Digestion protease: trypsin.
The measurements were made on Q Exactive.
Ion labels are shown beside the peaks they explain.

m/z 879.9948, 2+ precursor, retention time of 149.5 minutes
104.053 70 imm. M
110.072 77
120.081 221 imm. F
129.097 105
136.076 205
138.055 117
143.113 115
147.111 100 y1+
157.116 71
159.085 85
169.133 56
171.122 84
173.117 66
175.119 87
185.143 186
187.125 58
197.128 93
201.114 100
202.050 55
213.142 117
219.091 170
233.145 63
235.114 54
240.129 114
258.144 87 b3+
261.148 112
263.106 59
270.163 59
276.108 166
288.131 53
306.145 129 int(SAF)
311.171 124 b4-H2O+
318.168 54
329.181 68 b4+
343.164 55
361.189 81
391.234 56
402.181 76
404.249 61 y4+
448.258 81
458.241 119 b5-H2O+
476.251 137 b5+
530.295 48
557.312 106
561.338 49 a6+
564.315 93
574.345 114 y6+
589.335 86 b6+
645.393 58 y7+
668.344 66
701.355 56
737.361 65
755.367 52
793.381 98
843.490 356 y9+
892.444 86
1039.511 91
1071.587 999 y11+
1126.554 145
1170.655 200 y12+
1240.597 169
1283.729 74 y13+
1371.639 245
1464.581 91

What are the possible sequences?
  GISAFLVPMPTAGLSLGK - 99%